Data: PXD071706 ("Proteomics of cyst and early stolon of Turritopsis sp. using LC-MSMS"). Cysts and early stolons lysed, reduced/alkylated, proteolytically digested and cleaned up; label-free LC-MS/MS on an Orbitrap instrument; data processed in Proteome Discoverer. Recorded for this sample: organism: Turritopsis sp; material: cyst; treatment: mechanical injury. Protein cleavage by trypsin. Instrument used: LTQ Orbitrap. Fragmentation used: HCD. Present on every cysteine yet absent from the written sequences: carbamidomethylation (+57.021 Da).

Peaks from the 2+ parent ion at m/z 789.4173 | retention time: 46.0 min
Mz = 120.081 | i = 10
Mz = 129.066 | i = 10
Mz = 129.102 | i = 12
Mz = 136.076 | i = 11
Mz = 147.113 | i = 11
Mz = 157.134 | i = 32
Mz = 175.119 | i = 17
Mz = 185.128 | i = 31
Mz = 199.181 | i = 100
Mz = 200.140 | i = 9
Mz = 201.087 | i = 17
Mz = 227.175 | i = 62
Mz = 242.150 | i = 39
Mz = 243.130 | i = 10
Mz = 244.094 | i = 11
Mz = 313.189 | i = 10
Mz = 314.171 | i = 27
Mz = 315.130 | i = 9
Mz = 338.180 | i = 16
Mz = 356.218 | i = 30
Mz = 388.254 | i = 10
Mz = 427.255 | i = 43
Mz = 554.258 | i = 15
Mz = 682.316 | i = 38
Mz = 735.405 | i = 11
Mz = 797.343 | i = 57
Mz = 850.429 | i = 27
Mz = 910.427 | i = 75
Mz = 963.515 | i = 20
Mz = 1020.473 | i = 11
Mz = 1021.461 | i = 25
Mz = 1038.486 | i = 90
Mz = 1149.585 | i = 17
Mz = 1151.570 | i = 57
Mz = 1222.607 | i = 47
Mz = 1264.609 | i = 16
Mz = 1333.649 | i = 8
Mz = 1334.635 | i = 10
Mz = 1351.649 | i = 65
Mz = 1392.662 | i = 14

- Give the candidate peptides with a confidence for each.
  LIEALQLDQSEYR (secure, 99%)

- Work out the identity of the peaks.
  175.119  y1+
338.180  y2+
554.258  y4+
682.316  y5+
797.343  y6+
910.427  y7+
1038.486  y8+
1151.570  y9+
1222.607  y10+
1351.649  y11+
227.175  b2+
356.218  b3+
427.255  b4+
1020.473  y8-H2O+
1021.461  y8-NH3+
1333.649  y11-H2O+
1334.635  y11-NH3+
199.181  a2+
157.134  internal-AL-CO
185.128  internal-AL
201.087  internal-EA
242.150  internal-LQ
244.094  internal-DQ
313.189  internal-ALQ
314.171  internal-IEA
136.076  Imm-Y

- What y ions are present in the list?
  y1, y2, y4, y5, y6, y7, y8, y9, y10 and y11.

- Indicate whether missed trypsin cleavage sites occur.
  There are none.

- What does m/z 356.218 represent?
  The ion b3+ gives the peak at m/z 356.218; it corresponds to the first 3 residues (LIE), charge 1+.